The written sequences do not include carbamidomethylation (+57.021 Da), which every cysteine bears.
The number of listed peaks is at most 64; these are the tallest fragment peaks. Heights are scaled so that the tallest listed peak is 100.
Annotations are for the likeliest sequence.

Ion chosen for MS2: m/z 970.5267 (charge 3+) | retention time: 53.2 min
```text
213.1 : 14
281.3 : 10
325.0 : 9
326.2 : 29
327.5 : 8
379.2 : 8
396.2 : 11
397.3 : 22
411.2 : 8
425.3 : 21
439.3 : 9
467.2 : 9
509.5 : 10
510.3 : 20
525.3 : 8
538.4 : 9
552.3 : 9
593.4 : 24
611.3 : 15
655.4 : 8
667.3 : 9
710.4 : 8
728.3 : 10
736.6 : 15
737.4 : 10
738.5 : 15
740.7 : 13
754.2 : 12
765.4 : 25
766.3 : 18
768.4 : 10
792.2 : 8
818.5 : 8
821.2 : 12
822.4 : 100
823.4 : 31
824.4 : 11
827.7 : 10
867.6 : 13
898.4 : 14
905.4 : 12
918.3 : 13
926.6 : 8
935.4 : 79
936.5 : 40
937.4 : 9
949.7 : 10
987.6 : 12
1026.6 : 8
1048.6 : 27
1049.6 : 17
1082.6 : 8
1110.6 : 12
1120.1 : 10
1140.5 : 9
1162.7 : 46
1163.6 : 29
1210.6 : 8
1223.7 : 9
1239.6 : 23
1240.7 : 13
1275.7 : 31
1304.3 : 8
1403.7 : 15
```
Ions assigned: 213.1 = b2 | 326.2 = b3 | 379.2 = y3 | 397.3 = a4 | 425.3 = b4 | 538.4 = b5 | 593.4 = y5 | 738.5 = b7 | 754.2 = b14++ | 765.4 = y7 | 822.4 = y8 | 823.4 = y8 iso1 | 867.6 = b8 | 935.4 = y9 | 936.5 = y9 iso1 | 1048.6 = y10 | 1049.6 = y10 iso1 | 1082.6 = a10 | 1110.6 = b10 | 1162.7 = y11 | 1163.6 = y11 iso1 | 1239.6 = b11 | 1240.7 = b11 iso1 | 1275.7 = y12 | 1403.7 = y14
Suggested sequence: VLLVLAEENEEPVAGALNLIGGDTLFGR (prob. 99%)
PTMs: none | Elemental formula: C130H213N33O42 | Monoisotopic mass: 2908.5546 Da | Intensity explained: 62% | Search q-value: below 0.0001 | Neutral mass: 2908.558 Da | Stretches of unproven order: V1-L2, A6-E7, N9-E10, P12-A14, G15-A16, G22-D23, T24-L25, F26-R28

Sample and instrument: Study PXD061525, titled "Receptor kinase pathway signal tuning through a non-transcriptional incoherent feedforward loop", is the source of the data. Organism(s): Arabidopsis thaliana. Conditions of this sample: treatment: CLE45 peptide; material: roots; dose: 20 nM; time: 3 h treatment; extract: anti-GFP immunoprecipitate, gel lane 15-250 kDa. Digested with trypsin. These spectra were measured on Orbitrap Fusion. Low-resolution MS/MS; allow 0.5 m/z on fragment masses.